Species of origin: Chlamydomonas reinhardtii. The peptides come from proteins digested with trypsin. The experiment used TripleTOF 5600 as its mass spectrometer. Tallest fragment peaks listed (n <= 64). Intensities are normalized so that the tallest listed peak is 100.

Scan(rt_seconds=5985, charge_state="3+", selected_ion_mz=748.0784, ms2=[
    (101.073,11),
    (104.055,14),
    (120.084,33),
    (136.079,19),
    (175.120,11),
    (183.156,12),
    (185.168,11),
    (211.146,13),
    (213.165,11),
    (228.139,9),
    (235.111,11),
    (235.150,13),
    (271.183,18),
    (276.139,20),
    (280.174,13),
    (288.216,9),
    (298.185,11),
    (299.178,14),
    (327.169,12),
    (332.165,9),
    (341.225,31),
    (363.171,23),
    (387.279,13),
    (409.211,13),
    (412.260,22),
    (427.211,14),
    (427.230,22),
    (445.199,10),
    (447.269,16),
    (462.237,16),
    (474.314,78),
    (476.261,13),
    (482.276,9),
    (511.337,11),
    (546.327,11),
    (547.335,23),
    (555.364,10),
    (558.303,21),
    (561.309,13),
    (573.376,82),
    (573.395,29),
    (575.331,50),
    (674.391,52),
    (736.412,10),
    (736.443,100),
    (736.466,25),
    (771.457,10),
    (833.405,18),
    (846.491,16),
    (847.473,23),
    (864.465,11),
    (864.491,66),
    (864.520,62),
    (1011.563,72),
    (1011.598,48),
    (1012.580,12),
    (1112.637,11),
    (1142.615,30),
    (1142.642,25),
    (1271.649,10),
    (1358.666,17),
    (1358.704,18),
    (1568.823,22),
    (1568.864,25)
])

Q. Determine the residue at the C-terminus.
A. Residue: arginine (R).

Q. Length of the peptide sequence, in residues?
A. Length: 19 residues.

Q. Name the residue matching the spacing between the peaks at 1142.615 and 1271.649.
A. Difference 129.034, in line with glutamate (E) (residue mass 129.043).

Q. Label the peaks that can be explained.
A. y1 175.120, y3 387.279, y4 474.314, y5 573.376, y6 736.443, y7 864.491, y8 1011.563, y9 1142.615, y10 1271.649, y11 1358.666, y13 1568.823, b2 213.165, b3 341.225, b4 412.260, b5 575.331, b6 674.391, b7 771.457, y2-NH3 271.183, y5-H2O 555.364, y7-H2O 846.491, y7-NH3 847.473, b5-NH3 558.303, a2 185.168, internal PL 211.146, internal AY 235.111, internal FQ 276.139, internal QAY 363.171, internal VQAY 462.237, Q immonium 101.073, M immonium 104.055, F immonium 120.084, Y immonium 136.079

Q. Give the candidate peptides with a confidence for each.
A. LVQAYVPLSEMFQYVSVLR (confident, 99%)

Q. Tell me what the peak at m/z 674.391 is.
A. m/z 674.391 = b6; the first 6 residues (LVQAYV), charge 1+.

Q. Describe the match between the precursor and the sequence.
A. We calculate m/z 748.0695, so the error is +11.9 ppm.